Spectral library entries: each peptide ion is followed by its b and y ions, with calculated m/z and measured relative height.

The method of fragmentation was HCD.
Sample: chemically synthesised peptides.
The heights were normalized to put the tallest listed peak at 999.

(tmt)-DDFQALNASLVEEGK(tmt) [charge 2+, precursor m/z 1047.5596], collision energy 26
BEGIN PEAKS
345.197 : 400 <b1>
433.297 : 799 <y2>
460.224 : 999 <b2>
562.340 : 400 <y3>
607.292 : 200 <b3>
691.382 : 400 <y4>
735.351 : 400 <b4>
790.451 : 200 <y5>
806.388 : 400 <b5>
919.472 : 400 <b6>
990.567 : 200 <y7>
1033.515 : 200 <b7>
1175.647 : 200 <y9>
END PEAKS

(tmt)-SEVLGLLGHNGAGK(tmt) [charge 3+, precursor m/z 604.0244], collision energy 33
BEGIN PEAKS
376.276 : 272 <y1>
406.732 : 545 <y6++>
433.297 : 363 <y2>
435.243 : 363 <y7++>
491.785 : 91 <y8++>
504.334 : 182 <y3>
545.313 : 182 <b3>
561.356 : 908 <y4>
568.337 : 363 <b9++>
625.359 : 545 <b10++>
653.869 : 182 <b11++>
658.397 : 182 <b4>
675.399 : 999 <y5>
689.388 : 182 <b12++>
715.419 : 454 <b5>
812.458 : 91 <y6>
828.503 : 636 <b6>
869.479 : 182 <y7>
941.587 : 272 <b7>
998.608 : 545 <b8>
END PEAKS

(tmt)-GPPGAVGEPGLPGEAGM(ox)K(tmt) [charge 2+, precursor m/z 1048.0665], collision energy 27
BEGIN PEAKS
708.424 : 20 <b6>
894.488 : 50 <b8>
904.974 : 40 <y17++>
934.487 : 30 <y7>
1047.571 : 50 <y8>
1048.562 : 999 <b10>
1161.646 : 20 <b11>
1201.645 : 20 <y10>
END PEAKS